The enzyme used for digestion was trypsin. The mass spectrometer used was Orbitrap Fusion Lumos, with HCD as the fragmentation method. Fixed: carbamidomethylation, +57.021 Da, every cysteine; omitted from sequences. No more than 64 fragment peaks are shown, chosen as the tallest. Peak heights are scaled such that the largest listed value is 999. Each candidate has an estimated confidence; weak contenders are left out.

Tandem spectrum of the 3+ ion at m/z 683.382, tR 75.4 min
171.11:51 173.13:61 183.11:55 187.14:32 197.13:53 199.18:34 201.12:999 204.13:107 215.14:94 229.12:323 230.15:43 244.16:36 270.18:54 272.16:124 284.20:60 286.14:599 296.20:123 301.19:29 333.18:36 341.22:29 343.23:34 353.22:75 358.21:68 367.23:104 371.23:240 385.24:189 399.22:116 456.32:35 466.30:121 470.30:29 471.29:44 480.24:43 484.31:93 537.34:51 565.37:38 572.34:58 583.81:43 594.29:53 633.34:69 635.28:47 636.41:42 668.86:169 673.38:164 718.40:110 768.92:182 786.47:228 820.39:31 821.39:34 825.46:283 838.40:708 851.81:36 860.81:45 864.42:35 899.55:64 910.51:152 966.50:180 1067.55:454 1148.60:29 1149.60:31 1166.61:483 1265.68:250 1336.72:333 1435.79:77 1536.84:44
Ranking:
1. DLGILTVAVVTKPFNFEGK (prob. 99%)
Elemental formula: C96H154N22O27
Matched intensity: 80%
Bond coverage: 15 of 18
Precursor neutral mass: 2047.124 Da
Fragment assignments: 171.11 -> internal LG, 187.14 -> internal LT-CO, 197.13 -> internal LT-H2O, 201.12 -> a2+, 204.13 -> y2+, 215.14 -> internal LT, 229.12 -> b2+, 230.15 -> internal TK, 270.18 -> internal VAV, 272.16 -> internal TVA, 284.20 -> internal LGI, 286.14 -> b3+, 333.18 -> y3+, 371.23 -> a4+, 385.24 -> internal GILT, 399.22 -> b4+, 480.24 -> y4+, 583.81 -> y10++, 594.29 -> y5+, 633.34 -> y11++, 635.28 -> internal PFNFE, 668.86 -> y12++, 718.40 -> y13++, 768.92 -> y14++, 820.39 -> y7-H2O+, 821.39 -> y7-NH3+, 825.46 -> y15++, 838.40 -> y7+, 910.51 -> y17++, 966.50 -> y8+, 1067.55 -> y9+, 1148.60 -> y10-H2O+, 1149.60 -> y10-NH3+, 1166.61 -> y10+, 1265.68 -> y11+, 1336.72 -> y12+, 1435.79 -> y13+, 1536.84 -> y14+